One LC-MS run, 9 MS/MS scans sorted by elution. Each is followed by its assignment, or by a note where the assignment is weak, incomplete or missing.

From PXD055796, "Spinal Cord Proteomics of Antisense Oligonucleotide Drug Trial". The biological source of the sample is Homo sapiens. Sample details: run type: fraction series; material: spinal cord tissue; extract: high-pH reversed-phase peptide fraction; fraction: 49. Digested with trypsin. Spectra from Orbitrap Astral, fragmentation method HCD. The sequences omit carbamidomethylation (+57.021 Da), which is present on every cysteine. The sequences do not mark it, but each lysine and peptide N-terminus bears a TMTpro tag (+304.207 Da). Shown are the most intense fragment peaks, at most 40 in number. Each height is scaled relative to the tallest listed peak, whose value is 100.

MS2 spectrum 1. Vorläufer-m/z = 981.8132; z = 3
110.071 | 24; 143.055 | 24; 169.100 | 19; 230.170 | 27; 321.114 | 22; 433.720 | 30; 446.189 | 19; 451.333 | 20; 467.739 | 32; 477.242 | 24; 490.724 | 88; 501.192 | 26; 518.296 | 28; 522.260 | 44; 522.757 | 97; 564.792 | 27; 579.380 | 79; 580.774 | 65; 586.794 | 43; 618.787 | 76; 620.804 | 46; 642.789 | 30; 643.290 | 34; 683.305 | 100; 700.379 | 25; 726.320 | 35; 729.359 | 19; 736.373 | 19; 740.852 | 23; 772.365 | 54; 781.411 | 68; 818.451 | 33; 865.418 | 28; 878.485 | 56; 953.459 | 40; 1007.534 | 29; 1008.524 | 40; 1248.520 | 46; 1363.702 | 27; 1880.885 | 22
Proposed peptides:
#1 M(ox)EFHDQQELTPSTAEPSDQK as its M+1 isotope - 0.90
Modified residues: oxidation on M1
Annotated peaks:
- y2, 579.380
- y5, 878.485
- y6, 1007.534
- y10, 1363.702
- b4, 865.418
- b5++, 490.724
- b7++, 618.787
- b8++, 683.305
- internal DQQE, 501.192
- Imm-H, 110.071

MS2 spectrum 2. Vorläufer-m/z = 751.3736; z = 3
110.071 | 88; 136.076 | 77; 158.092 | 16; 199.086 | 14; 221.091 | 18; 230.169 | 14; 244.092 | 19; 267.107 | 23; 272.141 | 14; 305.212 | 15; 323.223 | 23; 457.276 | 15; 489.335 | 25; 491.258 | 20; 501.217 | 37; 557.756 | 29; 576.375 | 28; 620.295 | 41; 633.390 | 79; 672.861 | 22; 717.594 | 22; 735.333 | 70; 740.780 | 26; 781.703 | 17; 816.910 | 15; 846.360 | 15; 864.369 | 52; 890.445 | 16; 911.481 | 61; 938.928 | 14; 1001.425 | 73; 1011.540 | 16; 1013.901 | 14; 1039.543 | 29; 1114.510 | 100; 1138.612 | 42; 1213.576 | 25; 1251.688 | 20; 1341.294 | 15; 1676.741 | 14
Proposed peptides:
#1 ALSGYDQVLHEDETTNR - 0.99
Modified residues: only the fixed ones
Cleavage: one end was not made by the enzyme
Annotated peaks:
- y4, 491.258
- y5, 620.295
- y6, 735.333
- y7, 864.369
- y8, 1001.425
- y8++, 501.217
- y9, 1114.510
- y9++, 557.756
- y10, 1213.576
- y14, 1676.741
- y16++, 938.928
- b2, 489.335
- b3, 576.375
- b4, 633.390
- b6, 911.481
- b7, 1039.543
- b8, 1138.612
- b9, 1251.688
- b12++, 816.910
- y1-NH3, 158.092
- y7-H2O, 846.360
- a7, 1011.540
- internal GY, 221.091
- internal DQ, 244.092
- internal HE, 267.107
- Imm-H, 110.071
- Imm-Y, 136.076
- cleaved tag, 305.212

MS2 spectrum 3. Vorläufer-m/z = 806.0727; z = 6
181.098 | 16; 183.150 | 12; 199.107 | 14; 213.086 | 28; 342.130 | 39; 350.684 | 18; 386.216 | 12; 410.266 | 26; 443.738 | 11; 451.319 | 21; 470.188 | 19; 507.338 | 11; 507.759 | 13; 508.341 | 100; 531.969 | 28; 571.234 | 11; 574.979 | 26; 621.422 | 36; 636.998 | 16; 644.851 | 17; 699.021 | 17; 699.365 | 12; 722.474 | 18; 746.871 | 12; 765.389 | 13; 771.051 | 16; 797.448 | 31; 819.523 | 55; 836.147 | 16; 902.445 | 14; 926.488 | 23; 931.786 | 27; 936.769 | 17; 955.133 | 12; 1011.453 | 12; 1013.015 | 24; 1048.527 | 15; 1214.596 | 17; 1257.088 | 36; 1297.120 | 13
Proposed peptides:
#1 HEEVSQFKEEGDASEDSPLSSASSQAVTPDEQPTLGK as its M+2 isotope - 0.90
Modified residues: only the fixed ones
Annotated peaks:
- y1, 451.319
- y2, 508.341
- y3, 621.422
- y4, 722.474
- y5, 819.523
- y5++, 410.266
- y9++, 644.851
- b3++, 350.684
- b5++, 443.738
- b6++, 507.759
- b8++, 797.448
- b8+++, 531.969
- b9+++, 574.979
- b10++, 926.488
- b11+++, 636.998
- b13+++, 699.021
- b15+++, 771.051
- b17++, 1257.088
- b18-NH3++, 1297.120
- internal TP-H2O, 181.098
- internal TP, 199.107
- internal PD, 213.086
- internal PDE, 342.130
- internal PDEQ, 470.188

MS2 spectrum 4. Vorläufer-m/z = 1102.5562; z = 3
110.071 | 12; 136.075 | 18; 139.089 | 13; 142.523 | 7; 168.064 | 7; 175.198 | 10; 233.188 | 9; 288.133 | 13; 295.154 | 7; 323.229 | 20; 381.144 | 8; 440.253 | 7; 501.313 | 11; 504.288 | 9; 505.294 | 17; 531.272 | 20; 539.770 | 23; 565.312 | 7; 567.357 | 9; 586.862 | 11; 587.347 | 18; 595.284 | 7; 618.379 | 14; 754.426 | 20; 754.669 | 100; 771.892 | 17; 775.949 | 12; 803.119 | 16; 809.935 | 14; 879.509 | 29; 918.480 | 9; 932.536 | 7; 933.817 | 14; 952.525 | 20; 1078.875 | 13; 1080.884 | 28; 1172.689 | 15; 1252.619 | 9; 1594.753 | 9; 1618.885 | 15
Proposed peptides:
#1 EALPM(ox)DTEVYESPYADPEEIRPK as its M+2 isotope - 0.50
#2 EALP(ox)MDTEVYESPYADPEEIRPK as its M+2 isotope - 0.05
The doubt is over which residue is modified.
Annotated peaks (top candidate):
- y7, 1172.689
- y7++, 586.862
- y11, 1618.885
- y11++, 809.935
- b2, 505.294
- b3, 618.379
- Imm-Y, 136.075

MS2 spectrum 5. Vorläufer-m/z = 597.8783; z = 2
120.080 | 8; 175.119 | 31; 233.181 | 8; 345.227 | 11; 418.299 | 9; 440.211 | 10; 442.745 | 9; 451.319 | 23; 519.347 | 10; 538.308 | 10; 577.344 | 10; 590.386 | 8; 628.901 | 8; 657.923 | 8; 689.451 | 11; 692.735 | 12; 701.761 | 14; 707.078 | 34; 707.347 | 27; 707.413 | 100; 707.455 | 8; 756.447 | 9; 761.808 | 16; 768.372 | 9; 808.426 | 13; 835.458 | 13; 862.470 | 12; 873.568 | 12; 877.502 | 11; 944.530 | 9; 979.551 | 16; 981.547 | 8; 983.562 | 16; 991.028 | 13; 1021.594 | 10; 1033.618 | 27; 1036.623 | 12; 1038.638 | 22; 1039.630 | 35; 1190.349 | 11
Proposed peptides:
#1 LTVAAIFR - 0.85
Modified residues: only the fixed ones
Cleavage: one end was not made by the enzyme
Annotated peaks:
- y1, 175.119
- y5, 577.344
- b1, 418.299
- b2, 519.347
- b4, 689.451
- b6, 873.568
- Imm-F, 120.080

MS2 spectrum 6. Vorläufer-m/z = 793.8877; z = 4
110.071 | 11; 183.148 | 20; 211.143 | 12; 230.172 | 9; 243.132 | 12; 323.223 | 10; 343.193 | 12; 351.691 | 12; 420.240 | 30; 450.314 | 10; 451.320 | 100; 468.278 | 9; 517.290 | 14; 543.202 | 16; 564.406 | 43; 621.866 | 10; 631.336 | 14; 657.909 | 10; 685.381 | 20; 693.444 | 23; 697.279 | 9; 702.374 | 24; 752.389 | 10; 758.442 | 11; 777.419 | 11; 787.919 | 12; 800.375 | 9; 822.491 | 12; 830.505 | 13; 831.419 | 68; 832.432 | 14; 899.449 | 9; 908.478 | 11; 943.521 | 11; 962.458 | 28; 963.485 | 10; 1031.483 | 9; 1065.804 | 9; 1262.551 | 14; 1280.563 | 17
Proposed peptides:
#1 YYAEMCASPDQSDTALLEEELK as its M+1 isotope - 0.90
Modified residues: only the fixed ones
Annotated peaks:
- y1, 451.320
- y2, 564.406
- y3, 693.444
- y4, 822.491
- b1, 468.278
- b2, 631.336
- b3, 702.374
- b4, 831.419
- b5, 962.458
- b8, 1280.563
- b8-H2O, 1262.551
- internal LE, 243.132
- internal PDQSD, 543.202

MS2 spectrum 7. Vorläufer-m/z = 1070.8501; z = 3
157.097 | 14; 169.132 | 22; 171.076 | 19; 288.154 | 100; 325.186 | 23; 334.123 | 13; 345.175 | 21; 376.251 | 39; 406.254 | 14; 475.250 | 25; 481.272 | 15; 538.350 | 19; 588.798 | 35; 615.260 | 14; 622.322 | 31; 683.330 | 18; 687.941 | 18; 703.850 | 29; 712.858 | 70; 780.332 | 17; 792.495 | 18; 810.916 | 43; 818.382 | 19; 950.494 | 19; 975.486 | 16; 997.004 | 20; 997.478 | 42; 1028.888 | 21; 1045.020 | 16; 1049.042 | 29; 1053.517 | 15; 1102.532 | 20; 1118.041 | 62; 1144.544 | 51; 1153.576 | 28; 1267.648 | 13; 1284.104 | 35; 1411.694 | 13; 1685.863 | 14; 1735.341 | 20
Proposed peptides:
#1 APHPDQPEFTPVQDELEAMELWGP(ox)GV as its M+1 isotope - 0.90
Modified residues: oxidation on P24
Annotated peaks:
- y3, 288.154
- y4, 345.175
- b1, 376.251
- b6, 950.494
- b8++, 588.798
- b10++, 712.858
- b12++, 810.916
- b16++, 1053.517
- b17++, 1118.041
- y2-H2O, 157.097
- b10-H2O++, 703.850
- b16-NH3++, 1045.020
- b18-H2O++, 1144.544
- internal GP(ox), 171.076
- internal PVQ, 325.186

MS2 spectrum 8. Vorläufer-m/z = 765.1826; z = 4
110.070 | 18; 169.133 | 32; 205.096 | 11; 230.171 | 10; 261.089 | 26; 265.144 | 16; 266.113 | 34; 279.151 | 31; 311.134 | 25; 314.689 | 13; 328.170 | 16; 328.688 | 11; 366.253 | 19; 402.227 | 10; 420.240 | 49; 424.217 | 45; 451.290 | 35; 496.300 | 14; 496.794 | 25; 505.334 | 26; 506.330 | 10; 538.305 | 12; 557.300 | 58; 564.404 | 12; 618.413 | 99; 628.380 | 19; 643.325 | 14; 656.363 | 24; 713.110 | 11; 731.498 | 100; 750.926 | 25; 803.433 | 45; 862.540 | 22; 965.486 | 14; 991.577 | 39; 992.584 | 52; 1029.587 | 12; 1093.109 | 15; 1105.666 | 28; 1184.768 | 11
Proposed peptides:
#1 DHVFPVNDGFQALQGIIHSILK as its M+1 isotope - 0.90
Modified residues: only the fixed ones
Annotated peaks:
- y2, 564.404
- y5++, 451.290
- y8, 1184.768
- y16++, 1029.587
- b1, 420.240
- b2, 557.300
- b2++, 279.151
- b3, 656.363
- b3++, 328.688
- b4, 803.433
- b4++, 402.227
- b9++, 643.325
- b15++, 965.486
- a3, 628.380
- Imm-H, 110.070

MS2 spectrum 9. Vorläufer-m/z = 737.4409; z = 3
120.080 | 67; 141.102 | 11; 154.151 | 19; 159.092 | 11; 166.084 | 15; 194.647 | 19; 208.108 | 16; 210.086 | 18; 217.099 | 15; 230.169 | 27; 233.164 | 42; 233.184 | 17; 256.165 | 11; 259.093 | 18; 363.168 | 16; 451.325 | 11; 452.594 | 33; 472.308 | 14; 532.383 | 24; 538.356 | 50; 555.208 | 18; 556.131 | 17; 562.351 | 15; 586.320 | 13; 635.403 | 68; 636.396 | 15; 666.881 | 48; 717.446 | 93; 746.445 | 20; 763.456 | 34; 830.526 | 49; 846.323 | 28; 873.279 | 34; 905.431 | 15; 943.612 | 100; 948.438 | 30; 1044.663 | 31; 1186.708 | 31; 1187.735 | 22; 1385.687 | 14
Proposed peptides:
#1 LIDALIENFLQPSK as its M+1 isotope - 0.99
Modified residues: only the fixed ones
Annotated peaks:
- y1, 451.325
- y2, 538.356
- y3, 635.403
- y4, 763.456
- b4, 717.446
- b5, 830.526
- b6, 943.612
- b8, 1186.708
- y4-NH3, 746.445
- Imm-F, 120.080